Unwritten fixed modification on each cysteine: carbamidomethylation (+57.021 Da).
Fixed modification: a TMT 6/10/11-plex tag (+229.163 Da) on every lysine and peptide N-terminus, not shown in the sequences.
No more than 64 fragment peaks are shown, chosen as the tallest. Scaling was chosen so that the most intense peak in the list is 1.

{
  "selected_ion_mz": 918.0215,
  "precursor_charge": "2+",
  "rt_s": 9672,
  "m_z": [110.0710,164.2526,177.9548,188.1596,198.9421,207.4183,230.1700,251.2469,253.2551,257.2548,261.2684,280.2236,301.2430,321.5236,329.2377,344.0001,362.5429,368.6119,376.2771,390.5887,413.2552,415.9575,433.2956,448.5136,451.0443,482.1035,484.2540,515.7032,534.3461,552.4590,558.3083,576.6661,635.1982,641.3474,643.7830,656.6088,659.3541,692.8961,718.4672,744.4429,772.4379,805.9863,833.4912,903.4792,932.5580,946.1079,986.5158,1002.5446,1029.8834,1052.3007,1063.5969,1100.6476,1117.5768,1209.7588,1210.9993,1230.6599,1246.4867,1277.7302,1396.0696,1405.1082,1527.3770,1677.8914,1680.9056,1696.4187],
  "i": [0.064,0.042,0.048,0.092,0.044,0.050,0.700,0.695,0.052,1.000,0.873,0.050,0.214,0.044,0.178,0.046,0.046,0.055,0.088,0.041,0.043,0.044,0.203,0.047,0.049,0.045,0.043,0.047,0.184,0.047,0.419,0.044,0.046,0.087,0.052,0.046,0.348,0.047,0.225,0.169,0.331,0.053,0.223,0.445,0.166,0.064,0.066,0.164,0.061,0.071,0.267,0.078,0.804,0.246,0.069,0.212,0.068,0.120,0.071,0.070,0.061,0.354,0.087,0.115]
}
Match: VNDTIMVDIATGK (prob. 0.99)
PTMs: only the fixed ones
Molecular formula: C74[13C]8H141N17[15N]2O25S
Error: +0.5 ppm
Bond coverage: 11 of 12
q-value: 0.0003
Protein's organism: Mytilus galloprovincialis
Order not shown by the fragments: N2-D3
Labelled peaks: 230.17 [tag ion]; 301.24 [a1]; 329.24 [b1]; 376.28 [y1]; 433.30 [y2]; 534.35 [y3]; 558.31 [b3]; 641.35 [b4-18]; 659.35 [b4]; 718.47 [y5]; 744.44 [a5]; 772.44 [b5]; 833.49 [y6]; 903.48 [b6]; 932.56 [y7]; 1002.54 [b7]; 1063.60 [y8]; 1117.58 [b8]; 1230.66 [b9]; 1277.73 [y10]

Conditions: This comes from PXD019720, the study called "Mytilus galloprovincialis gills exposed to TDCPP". In terms of species, the sample is from Mytilus galloprovincialis. The sample: run type: fraction series; material: gills; mixed conditions: control, solvent control (acetone) and TDCPP 10 µg/L at 7 and 28 days; extract: high pH reversed-phase peptide fraction; fraction: fraction 5. Protein digestion was performed with trypsin. Instrument of acquisition: LTQ Orbitrap Elite.